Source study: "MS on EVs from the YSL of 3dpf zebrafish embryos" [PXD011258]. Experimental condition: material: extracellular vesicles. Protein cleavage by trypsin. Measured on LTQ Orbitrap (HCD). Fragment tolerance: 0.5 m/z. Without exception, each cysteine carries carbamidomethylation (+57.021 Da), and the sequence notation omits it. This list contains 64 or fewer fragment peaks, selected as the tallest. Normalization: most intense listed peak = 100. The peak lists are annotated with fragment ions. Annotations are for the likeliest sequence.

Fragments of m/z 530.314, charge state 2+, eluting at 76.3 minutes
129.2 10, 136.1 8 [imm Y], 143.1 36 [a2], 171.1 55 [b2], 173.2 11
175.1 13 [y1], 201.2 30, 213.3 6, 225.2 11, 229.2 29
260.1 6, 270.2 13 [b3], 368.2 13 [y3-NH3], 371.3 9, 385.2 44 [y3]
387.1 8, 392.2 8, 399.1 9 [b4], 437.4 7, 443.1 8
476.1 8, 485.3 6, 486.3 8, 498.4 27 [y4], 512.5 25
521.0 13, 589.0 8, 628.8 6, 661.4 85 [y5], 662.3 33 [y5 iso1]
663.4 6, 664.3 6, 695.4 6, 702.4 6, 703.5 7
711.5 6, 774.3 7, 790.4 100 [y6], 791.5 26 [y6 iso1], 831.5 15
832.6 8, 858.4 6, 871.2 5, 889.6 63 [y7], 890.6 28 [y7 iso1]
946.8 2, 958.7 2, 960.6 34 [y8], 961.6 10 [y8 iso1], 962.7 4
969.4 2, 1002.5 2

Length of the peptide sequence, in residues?
9 residues long.

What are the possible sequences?
VAVEYIPLR
Certainty: near certain, 99%
Runners-up: none in contention

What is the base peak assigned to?
The ion y6 gives the peak at m/z 790.4; it corresponds to the last 6 residues (EYIPLR), charge 1+.

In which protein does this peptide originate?
Delta(24)-sterol reductase (dhcr24, Q5PRC9), residues 317 to 325.